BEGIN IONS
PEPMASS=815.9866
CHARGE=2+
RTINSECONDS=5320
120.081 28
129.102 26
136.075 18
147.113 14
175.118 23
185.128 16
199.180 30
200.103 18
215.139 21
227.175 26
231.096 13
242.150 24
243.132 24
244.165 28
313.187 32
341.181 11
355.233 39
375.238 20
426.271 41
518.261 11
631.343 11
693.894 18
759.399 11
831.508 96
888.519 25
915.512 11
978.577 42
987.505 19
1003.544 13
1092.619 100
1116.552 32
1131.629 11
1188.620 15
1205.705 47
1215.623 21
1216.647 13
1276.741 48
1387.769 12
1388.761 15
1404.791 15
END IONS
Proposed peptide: ILQAINFPFLVSLR (firm, 99%)
PTMs: none; Molecular formula: C79H127N19O18; Calculated mass: 1629.9606 Da; Matched intensity: 66%; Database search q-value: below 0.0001; Protein match: cAMP-dependent protein kinase (A0A7M6UG35); Location: 97-110; Species: Nasonia vitripennis; Neutral mass: 1629.959 Da; Order not shown by the fragments: P8-V11, S12-L13
Peak assignments: y1 175.118; y3 375.238; y7 831.508; y8 978.577; y9 1092.619; y10 1205.705; y11 1276.741; y12 1404.791; b2 227.175; b3 355.233; b4 426.271; y12-NH3 1387.769; y12-H2O 2+ 693.894; a2 199.180; int(AI) 185.128; int(QA) 200.103; int(LQ) 242.150; int(LQA) 313.187; imm F 120.081; y12-NH3 M+1 1388.761

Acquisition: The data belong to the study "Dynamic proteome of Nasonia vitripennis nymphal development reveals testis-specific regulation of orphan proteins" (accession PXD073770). In terms of species, the sample is from Nasonia vitripennis. Protease for the digest: trypsin. Source instrument: Q Exactive HF.